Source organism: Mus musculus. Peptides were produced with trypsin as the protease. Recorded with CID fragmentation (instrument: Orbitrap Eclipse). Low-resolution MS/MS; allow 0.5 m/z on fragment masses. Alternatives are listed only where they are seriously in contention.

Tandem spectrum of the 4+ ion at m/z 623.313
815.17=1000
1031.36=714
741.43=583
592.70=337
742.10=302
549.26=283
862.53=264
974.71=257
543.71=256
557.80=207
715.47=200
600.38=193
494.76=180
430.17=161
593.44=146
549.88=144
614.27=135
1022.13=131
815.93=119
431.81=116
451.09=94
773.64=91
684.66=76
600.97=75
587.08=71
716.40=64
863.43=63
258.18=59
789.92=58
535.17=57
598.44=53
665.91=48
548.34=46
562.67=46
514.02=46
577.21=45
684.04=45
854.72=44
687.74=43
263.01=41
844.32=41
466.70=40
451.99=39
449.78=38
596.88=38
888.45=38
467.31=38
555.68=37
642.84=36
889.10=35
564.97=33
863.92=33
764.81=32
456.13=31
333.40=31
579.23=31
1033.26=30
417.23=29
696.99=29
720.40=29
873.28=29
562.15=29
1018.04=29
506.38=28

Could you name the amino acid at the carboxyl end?
The residue is glycine (G).

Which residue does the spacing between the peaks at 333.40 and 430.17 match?
Peak-to-peak difference 96.77; matches proline (P), residue mass 97.05.

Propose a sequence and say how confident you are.
(tmtpro)-VELLHNIDQDFFDGLPC(cam)PG [very high]

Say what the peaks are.
333.40 y(3) +C(cam)PG | 430.17 y(4) +P | 600.38 y(6) +GL | 715.47 y(7) +D | 862.53 y(8) +F | 684.04 b(9)^2 | 741.43 b(10)^2 +D | 815.17 b(11)^2 +F | 974.71 b(14)^2 +FDG | 1031.36 b(15)^2 +L | 1022.13 b(15)-18^2 | 716.40 y(7) M+1 | 863.43 y(8) M+1

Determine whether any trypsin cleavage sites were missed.
None were missed.

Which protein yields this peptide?
Arylsulfatase B (Arsb, P50429), residues 390 to 408.

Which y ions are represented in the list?
y3, y4, y6, y7 and y8.